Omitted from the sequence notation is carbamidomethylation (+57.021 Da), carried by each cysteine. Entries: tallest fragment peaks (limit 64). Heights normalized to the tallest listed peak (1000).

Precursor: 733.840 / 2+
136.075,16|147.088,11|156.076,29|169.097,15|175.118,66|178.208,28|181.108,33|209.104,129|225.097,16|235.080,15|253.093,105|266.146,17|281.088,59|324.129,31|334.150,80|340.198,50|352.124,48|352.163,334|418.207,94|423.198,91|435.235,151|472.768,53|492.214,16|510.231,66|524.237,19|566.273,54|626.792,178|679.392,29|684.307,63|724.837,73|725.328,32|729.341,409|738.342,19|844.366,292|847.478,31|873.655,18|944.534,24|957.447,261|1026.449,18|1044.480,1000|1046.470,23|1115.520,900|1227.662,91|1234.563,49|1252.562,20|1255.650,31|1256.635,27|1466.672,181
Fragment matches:
- 1044.480: y8
- 1115.520: y9
- 729.341: y5
- 352.163: b3
- 844.366: y6
- 957.447: y7
- 1466.672: precursor
- 626.792: y10^2+
- 435.235: y3
- 209.104: internal HA
- 253.093: internal DH
- 418.207: y3-17
- 423.198: b4
- 334.150: b3-18
- 724.837: precursor-18^2+
- 510.231: b5
- 175.118: y1
- 684.307: y11^2+
- 566.273: y4
- 1234.563: y10-18
- 181.108: internal HA-28
- 725.328: precursor-17^2+
- 324.129: internal DHA
- 738.342: b7
- 225.097: internal DH-28
- 492.214: b5-18
- 136.075: Y immonium
Match: VDHASLDYMPYR [secure, 99%]
Formula: C65H95N17O20S
Calculated monoisotopic mass: 1465.6660 Da
Share of listed intensity explained: 88%
Backbone bonds with an ion: 10 of 11
Source protein: Probable ATP-dependent RNA helicase DDX46 (LOC113507674, A0A7E5WZR3)
Position in protein: 317-328
Species: Trichoplusia ni
Observed mass: 1465.665 Da

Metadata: Species in the dataset: Spodoptera frugiperda and Trichoplusia ni. Sample conditions: strain: High Five; material: cells; extract: tryptic peptides, high pH reversed-phase prefractionated; method: MaxQuant Andromeda peak list, HCD FTMS. The protein sample was treated with trypsin for digestion. The peak lists were processed by MaxQuant, which moves fragments of known charge to their 1+ m/z.